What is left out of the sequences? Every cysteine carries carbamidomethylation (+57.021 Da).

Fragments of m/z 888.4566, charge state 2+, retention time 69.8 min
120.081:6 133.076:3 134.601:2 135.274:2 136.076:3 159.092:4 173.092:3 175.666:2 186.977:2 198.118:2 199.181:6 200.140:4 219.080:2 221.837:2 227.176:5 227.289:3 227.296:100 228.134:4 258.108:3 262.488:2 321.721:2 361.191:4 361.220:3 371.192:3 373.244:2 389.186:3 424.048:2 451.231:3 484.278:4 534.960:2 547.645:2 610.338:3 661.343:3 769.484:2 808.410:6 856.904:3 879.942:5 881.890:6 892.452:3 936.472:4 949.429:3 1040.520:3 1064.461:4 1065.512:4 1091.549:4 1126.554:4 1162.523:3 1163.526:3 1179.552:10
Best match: LLEQLNEQFNWVSR (prob. 99%)
Theoretical neutral mass: 1774.9002 Da
Precursor mass error: -0.9 ppm
Share of listed intensity explained: 26%
Backbone bonds with an ion: 8 of 13
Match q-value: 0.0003
Source protein: Clusterin (CLU, P10909)
Location: 358-371
Measured neutral mass: 1774.899 Da
Specificity: one end was not made by the enzyme
Stretches of unproven order: E3-Q4, N10-W11, V12-R14
Peak identities: imm F at 120.081; imm W at 159.092; a2 at 199.181; b2 at 227.176; y3 at 361.220; int(LEQ) at 371.192; b4 at 484.278; y5 at 661.343; y6 at 808.410; precursor-NH3²⁺ at 879.942; y7 at 936.472; y8 at 1065.512; y9-NH3 at 1162.523; y9-NH3+i at 1163.526; y9 at 1179.552

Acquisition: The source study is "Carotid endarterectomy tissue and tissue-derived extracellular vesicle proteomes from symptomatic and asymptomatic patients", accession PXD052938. Taxonomy: Homo sapiens. Carotid endarterectomy specimens from symptomatic and asymptomatic patients were dissected into the maximally diseased plaque zone and adjacent marginal zones. Extracellular vesicles were isolated from each region and profiled by label-free proteomics alongside a subset of intact tissues. The aim is to see how the plaque vesicle proteome differs by symptom status and tissue region. Proteolytic enzyme: trypsin. Fragmentation by HCD; spectra measured on Orbitrap Exploris 480.